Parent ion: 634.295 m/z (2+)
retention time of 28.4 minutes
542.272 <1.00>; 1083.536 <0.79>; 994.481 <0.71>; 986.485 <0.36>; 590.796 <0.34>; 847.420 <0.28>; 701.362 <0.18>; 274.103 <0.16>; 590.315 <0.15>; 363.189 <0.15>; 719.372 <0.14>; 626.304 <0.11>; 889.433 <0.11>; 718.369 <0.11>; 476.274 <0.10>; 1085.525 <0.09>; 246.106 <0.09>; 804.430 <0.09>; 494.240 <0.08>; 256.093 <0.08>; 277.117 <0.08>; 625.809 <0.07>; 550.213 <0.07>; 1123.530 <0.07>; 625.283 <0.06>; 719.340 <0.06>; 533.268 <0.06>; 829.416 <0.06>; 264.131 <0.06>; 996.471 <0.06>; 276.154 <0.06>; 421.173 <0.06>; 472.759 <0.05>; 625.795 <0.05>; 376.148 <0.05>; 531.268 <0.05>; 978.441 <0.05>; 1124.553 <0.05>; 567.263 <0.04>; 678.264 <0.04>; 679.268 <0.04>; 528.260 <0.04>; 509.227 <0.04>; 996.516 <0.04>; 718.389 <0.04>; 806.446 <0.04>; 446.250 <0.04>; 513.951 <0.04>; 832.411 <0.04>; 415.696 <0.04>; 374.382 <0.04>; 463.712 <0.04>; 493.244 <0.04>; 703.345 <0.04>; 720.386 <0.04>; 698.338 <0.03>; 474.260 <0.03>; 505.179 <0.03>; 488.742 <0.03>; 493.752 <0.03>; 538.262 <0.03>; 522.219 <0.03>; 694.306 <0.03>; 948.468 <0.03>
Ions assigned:
276.154 → y2 +EK
363.189 → y3 +S
476.274 → y4 +L
590.315 → y5 +N
718.369 → y6 +Q
847.420 → y7 +E
994.481 → y8 +F
1123.530 → y9 +E
274.103 → b2 +[+57.0215]-SE
421.173 → b3 +F
550.213 → b4 +E
678.264 → b5 +Q
829.416 → y7-H2O
415.696 → y7-NH3++
488.742 → y8-H2O++
256.093 → b2-H2O
246.106 → a2
522.219 → a4
625.283 → precursor-H2O++
Interpretation: [+57.0215]-SEFEQNLSEK
Confidence in the match: 0.85
Close rivals: none
Modified residues: carbamidomethylation on the N-terminus; Theoretical neutral mass: 1266.5728 Da; Explained intensity: 33%; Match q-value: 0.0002; From protein: MICOS complex subunit MIC60 (IMMT, Q16891)

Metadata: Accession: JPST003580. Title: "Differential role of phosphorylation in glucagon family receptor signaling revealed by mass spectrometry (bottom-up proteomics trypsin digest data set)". Biological source: Homo sapiens. The sample: strain: FreeStyle 293-F; material: cells; treatment: biotinylated GCGR agonist; dose: 1 µM; time: 10 min. Proteins were digested with trypsin.